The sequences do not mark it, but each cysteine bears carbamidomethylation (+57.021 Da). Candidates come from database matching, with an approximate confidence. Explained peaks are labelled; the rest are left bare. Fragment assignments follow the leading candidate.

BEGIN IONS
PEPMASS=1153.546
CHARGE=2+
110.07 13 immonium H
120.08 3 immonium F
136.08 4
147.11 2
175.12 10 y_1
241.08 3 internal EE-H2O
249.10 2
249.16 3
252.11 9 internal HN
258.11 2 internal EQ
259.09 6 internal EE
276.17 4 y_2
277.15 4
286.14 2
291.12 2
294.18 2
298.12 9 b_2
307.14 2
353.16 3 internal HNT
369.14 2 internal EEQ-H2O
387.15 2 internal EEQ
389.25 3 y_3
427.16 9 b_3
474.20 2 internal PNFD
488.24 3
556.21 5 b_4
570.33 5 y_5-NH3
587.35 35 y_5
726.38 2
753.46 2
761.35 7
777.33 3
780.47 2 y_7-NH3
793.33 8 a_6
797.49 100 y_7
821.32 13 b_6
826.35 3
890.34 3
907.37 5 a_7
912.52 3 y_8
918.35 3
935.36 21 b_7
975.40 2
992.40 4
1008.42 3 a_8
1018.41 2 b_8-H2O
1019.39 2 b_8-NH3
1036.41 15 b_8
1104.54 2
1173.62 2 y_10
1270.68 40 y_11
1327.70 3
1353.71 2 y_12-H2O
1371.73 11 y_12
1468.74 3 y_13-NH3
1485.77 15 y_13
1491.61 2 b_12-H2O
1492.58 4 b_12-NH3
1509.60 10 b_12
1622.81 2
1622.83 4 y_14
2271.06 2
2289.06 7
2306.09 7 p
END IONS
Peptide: [Gln->pyro-Glu]-QWEEQHNTPNFDPIPTLTR
ID confidence: confident, 99%
Alternatives: none in contention
Modified residues: cyclisation to pyroglutamate on the N-terminus
Molecular formula: C103H148N28O33
Calculated mass: 2305.0764 Da
Share of listed intensity explained: 85%
Cleavages seen: 14 of 18
Residues whose order the peaks leave open: Q1-W2, N10-F11, P13-I14, P15-T16

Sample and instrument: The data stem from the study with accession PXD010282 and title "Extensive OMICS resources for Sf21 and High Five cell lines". Species listed for the study: Spodoptera frugiperda and Trichoplusia ni. Recorded for this sample: strain: Sf21; material: cells; extract: tryptic peptides, high pH reversed-phase prefractionated; method: MaxQuant Andromeda peak list, HCD FTMS. The digestion used trypsin. Processing: isotope clusters collapsed and converted to charge 1; other peaks left as measured.